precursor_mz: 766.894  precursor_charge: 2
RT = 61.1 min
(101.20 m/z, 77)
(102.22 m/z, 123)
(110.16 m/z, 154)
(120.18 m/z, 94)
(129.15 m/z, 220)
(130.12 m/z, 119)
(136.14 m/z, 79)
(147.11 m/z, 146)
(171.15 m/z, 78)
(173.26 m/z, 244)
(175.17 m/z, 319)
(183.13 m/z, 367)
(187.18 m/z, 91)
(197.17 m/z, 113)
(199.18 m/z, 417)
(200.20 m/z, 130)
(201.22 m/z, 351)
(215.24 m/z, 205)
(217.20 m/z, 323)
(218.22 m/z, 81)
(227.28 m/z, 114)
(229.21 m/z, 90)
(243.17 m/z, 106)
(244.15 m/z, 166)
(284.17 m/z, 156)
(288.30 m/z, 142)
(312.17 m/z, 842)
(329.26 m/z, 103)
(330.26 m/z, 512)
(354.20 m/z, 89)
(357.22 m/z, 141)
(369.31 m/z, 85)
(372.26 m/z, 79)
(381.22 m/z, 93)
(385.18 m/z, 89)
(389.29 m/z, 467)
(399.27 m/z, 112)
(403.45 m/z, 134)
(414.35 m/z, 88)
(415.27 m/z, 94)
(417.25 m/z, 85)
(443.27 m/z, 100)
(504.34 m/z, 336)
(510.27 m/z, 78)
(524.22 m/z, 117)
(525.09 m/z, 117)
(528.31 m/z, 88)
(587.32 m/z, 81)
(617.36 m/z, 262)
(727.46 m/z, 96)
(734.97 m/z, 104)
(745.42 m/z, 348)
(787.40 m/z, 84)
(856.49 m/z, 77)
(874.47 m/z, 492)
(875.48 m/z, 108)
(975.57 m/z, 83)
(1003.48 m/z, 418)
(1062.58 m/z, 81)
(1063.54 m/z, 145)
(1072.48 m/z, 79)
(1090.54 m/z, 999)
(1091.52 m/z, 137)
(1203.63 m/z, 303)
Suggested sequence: ISELSEEQIDTLR
Assignment confidence: 0.99
Other candidates: none
Monoisotopic mass: 1531.7730 Da | Share of listed intensity explained: 59% | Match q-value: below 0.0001 | Observed mass: 1531.773 Da
Assignments: 175.17 -> y1 | 288.30 -> y2 | 389.29 -> y3 | 504.34 -> y4 | 617.36 -> y5 | 745.42 -> y6 | 874.47 -> y7 | 1003.48 -> y8 | 1090.54 -> y9 | 1203.63 -> y10 | 201.22 -> b2 | 330.26 -> b3 | 443.27 -> b4 | 372.26 -> y3-NH3 | 727.46 -> y6-H2O | 856.49 -> y7-H2O | 1072.48 -> y9-H2O | 183.13 -> b2-H2O | 312.17 -> b3-H2O | 173.26 -> a2 | 415.27 -> a4 | 875.48 -> y7 isotope | 1091.52 -> y9 isotope

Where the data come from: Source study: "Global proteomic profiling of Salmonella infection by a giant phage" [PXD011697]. The sample material stems from Salmonella phage SPN3US. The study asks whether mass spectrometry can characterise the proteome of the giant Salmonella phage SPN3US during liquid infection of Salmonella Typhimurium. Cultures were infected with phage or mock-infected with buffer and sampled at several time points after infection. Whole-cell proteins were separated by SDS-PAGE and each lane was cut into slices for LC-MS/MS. Sample details: material: cells; medium: M9CA medium with glucose. The peptides result from digestion with trypsin. Recorded on Orbitrap Fusion Lumos. Fragment masses are of low resolution, good to about 0.5 m/z.